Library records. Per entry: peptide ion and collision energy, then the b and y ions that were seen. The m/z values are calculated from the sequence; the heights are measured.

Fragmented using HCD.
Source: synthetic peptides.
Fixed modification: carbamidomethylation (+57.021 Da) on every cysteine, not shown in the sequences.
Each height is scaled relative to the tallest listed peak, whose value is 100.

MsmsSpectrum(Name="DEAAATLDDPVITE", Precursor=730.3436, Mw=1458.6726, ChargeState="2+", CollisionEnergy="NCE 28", mass=[148.060, 245.077, 249.108, 316.114, 362.192, 387.151, 458.188, 558.313, 559.236, 672.320, 673.340, 787.347, 788.367, 901.451, 902.374, 999.427, 1002.499, 1098.495, 1211.579, 1312.627], int=[27, 17, 100, 23, 10, 17, 12, 8, 8, 3, 4, 4, 2, 4, 9, 3, 2, 12, 3, 1], annotation=["y1", "b2", "y2", "b3", "y3", "b4", "b5", "y5", "b6", "b7", "y6", "b8", "y7", "y8", "b9", "b10", "y9", "b11", "b12", "b13"])

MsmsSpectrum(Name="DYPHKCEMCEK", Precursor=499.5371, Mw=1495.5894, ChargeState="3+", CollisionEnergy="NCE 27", mass=[147.113, 276.155, 279.098, 376.150, 401.171, 428.654, 436.186, 465.692, 492.701, 513.209, 531.213, 561.230, 567.227, 609.757, 611.228, 641.304, 675.749, 691.289, 696.269, 856.300, 984.395, 1061.418, 1121.454], int=[1, 1, 6, 1, 1, 1, 1, 1, 4, 1, 1, 16, 3, 100, 1, 1, 1, 1, 3, 3, 5, 1, 1], annotation=["y1", "y2", "b2", "b3", "b6 2+", "y6 2+", "y3", "b7 2+", "y7 2+", "b4", "b8 2+", "y8 2+", "y4", "y9 2+", "b9 2+", "b5", "b10 2+", "y10 2+", "y5", "y6", "y7", "b8", "y8"])

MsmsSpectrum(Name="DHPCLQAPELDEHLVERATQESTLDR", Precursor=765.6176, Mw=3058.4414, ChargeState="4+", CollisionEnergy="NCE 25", mass=[175.119, 253.093, 376.163, 595.303, 623.261, 653.323, 671.340, 702.857, 746.705, 751.319, 759.400, 770.384, 771.836, 822.356, 827.929, 892.450, 936.459, 949.964, 1006.506, 1119.553, 1155.072], int=[16, 100, 6, 13, 7, 8, 7, 57, 30, 8, 18, 13, 6, 25, 11, 10, 77, 7, 8, 27, 10], annotation=["y1", "b2", "b6 2+", "y15 3+", "b5", "y11 2+", "y17 3+", "y12 2+", "y19 3+", "b6", "y13 2+", "y20 3+", "b13 2+", "b7", "y14 2+", "y15 2+", "y24 3+", "y16 2+", "y17 2+", "y19 2+", "y20 2+"])

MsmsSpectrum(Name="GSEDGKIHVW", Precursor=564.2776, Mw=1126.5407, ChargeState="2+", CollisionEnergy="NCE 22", mass=[145.061, 205.097, 274.103, 304.166, 370.216, 389.130, 412.698, 427.730, 441.224, 446.152, 462.233, 492.251, 535.767, 554.309, 574.247, 682.404, 687.331, 739.425, 824.390, 854.452, 923.458, 983.495], int=[3, 23, 2, 27, 1, 7, 31, 4, 7, 1, 100, 17, 6, 5, 3, 2, 6, 10, 32, 12, 23, 4], annotation=["b2", "y1", "b3", "y2", "y6 2+", "b4", "b8 2+", "y7 2+", "y3", "b5", "b9 2+", "y8 2+", "y9 2+", "y4", "b6", "y5", "b7", "y6", "b8", "y7", "b9", "y8"])

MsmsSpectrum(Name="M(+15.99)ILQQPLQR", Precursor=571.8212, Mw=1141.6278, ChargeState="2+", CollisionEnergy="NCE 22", mass=[175.119, 261.127, 303.178, 374.211, 385.219, 416.262, 441.761, 502.269, 513.314, 630.328, 641.373, 727.381, 769.432, 840.465, 882.516, 968.523, 995.600], int=[10, 63, 8, 47, 3, 3, 10, 18, 77, 26, 45, 1, 71, 4, 100, 6, 5], annotation=["y1", "b2", "y2", "b3", "y6 2+", "y3", "y7 2+", "b4", "y4", "b5", "y5", "b6", "y6", "b7", "y7", "b8", "y8"])

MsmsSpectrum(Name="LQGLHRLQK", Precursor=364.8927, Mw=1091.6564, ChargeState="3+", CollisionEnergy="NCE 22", mass=[147.113, 242.150, 272.682, 275.171, 299.171, 341.211, 353.211, 388.255, 397.753, 409.753, 426.264, 473.783, 490.293, 544.357, 681.415, 705.415, 794.500], int=[3, 10, 1, 1, 1, 8, 34, 1, 3, 1, 100, 3, 40, 2, 2, 3, 1], annotation=["y1", "b2", "y4 2+", "y2", "b3", "y5 2+", "b6 2+", "y3", "y6 2+", "b7 2+", "y7 2+", "b8 2+", "y8 2+", "y4", "y5", "b6", "y6"])

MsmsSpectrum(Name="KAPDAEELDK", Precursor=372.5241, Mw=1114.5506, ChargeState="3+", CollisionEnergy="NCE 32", mass=[147.113, 200.139, 262.140, 297.192, 375.224, 412.219, 483.256, 504.266, 612.299, 633.309], int=[100, 19, 96, 6, 35, 63, 14, 30, 6, 10], annotation=["y1", "b2", "y2", "b3", "y3", "b4", "b5", "y4", "b6", "y5"])

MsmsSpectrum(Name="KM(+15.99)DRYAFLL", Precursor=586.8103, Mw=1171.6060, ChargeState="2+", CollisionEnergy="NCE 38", mass=[132.102, 245.186, 274.136, 276.138, 355.668, 391.187, 464.721, 521.263, 547.266, 710.329, 781.366, 782.456, 897.483, 928.435, 1041.519, 1044.518], int=[56, 51, 5, 2, 6, 50, 56, 7, 9, 10, 59, 10, 36, 100, 10, 14], annotation=["y1", "y2", "b4 2+", "b2", "b5 2+", "b6 2+", "b7 2+", "b8 2+", "b4", "b5", "b6", "y6", "y7", "b7", "b8", "y8"])

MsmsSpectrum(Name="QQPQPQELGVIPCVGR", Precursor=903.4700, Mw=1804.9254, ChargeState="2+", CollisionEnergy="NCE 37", mass=[175.119, 232.140, 257.124, 331.209, 354.177, 491.239, 588.292, 662.856, 701.376, 800.445, 857.466, 970.550, 1099.593, 1227.651, 1324.704, 1452.763, 1549.816], int=[12, 10, 21, 6, 12, 4, 100, 2, 31, 10, 59, 44, 30, 10, 95, 2, 36], annotation=["y1", "y2", "b2", "y3", "b3", "y4", "y5", "y12 2+", "y6", "y7", "y8", "y9", "y10", "y11", "y12", "y13", "y14"])

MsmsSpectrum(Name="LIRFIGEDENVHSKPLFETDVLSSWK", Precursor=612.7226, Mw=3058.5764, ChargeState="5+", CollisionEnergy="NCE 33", mass=[147.113, 192.142, 227.175, 254.132, 265.676, 310.674, 322.218, 333.192, 350.729, 383.277, 420.224, 468.245, 472.764, 507.256, 530.345, 537.285, 579.309, 591.977, 594.306, 606.301, 620.340, 643.429, 643.841, 663.014, 666.027, 700.450, 709.041, 711.369, 712.370, 719.409, 742.723, 744.371, 755.886, 781.066, 787.385, 806.392, 819.934, 829.493, 834.436, 868.460, 887.462, 925.002, 935.483, 944.520, 998.536, 1063.057, 1064.526, 1073.563, 1171.095, 1187.605, 1211.594, 1286.674, 1421.731, 1423.733], int=[23, 2, 8, 3, 4, 5, 2, 32, 1, 17, 28, 2, 2, 100, 26, 2, 2, 2, 4, 1, 49, 9, 2, 1, 2, 6, 3, 4, 6, 16, 2, 5, 4, 40, 2, 7, 5, 3, 14, 2, 5, 3, 14, 5, 3, 2, 6, 3, 3, 4, 5, 5, 4, 2], annotation=["y1", "b3 2+", "b2", "y4 2+", "b4 2+", "y5 2+", "b5 2+", "y2", "b6 2+", "b3", "y3", "y8 2+", "b8 2+", "y4", "b4", "b9 2+", "b15 3+", "y15 3+", "b10 2+", "y10 2+", "y5", "b5", "b11 2+", "y17 3+", "b17 3+", "b6", "b18 3+", "y12 2+", "b12 2+", "y6", "b19 3+", "y19 3+", "b13 2+", "b20 3+", "y20 3+", "y21 3+", "b14 2+", "b7", "y7", "b15 2+", "y15 2+", "b16 2+", "y8", "b8", "b17 2+", "b18 2+", "y9", "b9", "b20 2+", "b10", "y10", "b11", "y12", "b12"])

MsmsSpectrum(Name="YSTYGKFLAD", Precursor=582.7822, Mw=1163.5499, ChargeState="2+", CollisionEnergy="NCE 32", mass=[134.045, 205.082, 251.103, 407.211, 593.329, 650.351, 813.414, 914.462, 960.483, 1001.494], int=[47, 37, 51, 18, 21, 100, 48, 50, 15, 38], annotation=["y1", "y2", "b2", "y7 2+", "y5", "y6", "y7", "y8", "b8", "y9"])

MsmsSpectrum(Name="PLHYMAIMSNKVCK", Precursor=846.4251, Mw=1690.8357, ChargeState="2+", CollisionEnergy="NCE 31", mass=[147.113, 307.143, 348.203, 406.212, 511.266, 534.307, 642.307, 648.350, 693.357, 713.344, 735.382, 741.357, 773.372, 797.899, 826.428, 866.422, 957.469, 979.506, 1050.543, 1181.584, 1344.647, 1385.707, 1481.706], int=[9, 60, 64, 24, 33, 8, 27, 8, 9, 41, 23, 100, 13, 16, 35, 34, 15, 29, 48, 82, 63, 16, 11], annotation=["y1", "y2", "b3", "y3", "b4", "y4", "b5", "y5", "b12 2+", "b6", "y6", "y12 2+", "b13 2+", "y13 2+", "b7", "y7", "b8", "y8", "y9", "y10", "y11", "b12", "y12"])

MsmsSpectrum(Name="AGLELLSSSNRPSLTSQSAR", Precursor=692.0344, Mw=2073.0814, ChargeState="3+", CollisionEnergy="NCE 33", mass=[129.066, 175.119, 242.150, 246.156, 333.188, 371.193, 473.751, 484.277, 548.279, 551.802, 597.361, 608.823, 649.326, 652.339, 695.855, 739.371, 762.410, 795.913, 849.442, 852.455, 916.977, 946.495, 973.519, 1002.029], int=[2, 7, 14, 1, 1, 15, 1, 8, 2, 2, 1, 4, 3, 10, 25, 100, 1, 87, 1, 50, 29, 10, 2, 2], annotation=["b2", "y1", "b3", "y2", "y3", "b4", "y9 2+", "b5", "y5", "y10 2+", "b6", "y11 2+", "y6", "y12 2+", "y13 2+", "y14 2+", "y7", "y15 2+", "y8", "y16 2+", "y17 2+", "y9", "y18 2+", "y19 2+"])